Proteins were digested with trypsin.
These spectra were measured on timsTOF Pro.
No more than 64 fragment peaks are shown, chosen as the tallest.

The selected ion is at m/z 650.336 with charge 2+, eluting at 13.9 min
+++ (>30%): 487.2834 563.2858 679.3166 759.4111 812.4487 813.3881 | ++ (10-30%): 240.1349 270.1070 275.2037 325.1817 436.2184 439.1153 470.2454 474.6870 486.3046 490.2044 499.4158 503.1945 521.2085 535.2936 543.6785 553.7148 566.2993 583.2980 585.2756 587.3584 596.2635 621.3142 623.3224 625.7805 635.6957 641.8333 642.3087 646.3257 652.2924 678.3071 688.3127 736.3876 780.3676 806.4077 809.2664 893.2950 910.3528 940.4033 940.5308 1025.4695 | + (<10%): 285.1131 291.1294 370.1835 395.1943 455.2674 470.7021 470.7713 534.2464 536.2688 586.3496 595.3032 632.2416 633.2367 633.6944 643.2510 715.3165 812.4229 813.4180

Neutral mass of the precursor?
1298.657 Da, from (m/z − 1.00728) × 2.

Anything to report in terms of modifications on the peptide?
No reportable modification.

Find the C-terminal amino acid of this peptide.
Lysine, symbol K.

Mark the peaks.
275.2037 = y2 | 470.7713 = y8^2 | 487.2834 = y4 | 535.2936 = y9^2 | 585.2756 = b5 | 586.3496 = y5 | 641.8333 = precursor-17^2 | 812.4487 = y7 | 813.3881 = b7 | 940.5308 = y8 | 1025.4695 = b9

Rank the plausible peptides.
TEEKPEVPDKK, probability 0.99

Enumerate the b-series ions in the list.
b5, b7 and b9.

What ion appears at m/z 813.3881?
The identity of the m/z 813.3881 peak is b7: the first 7 residues (TEEKPEV), charge 1+.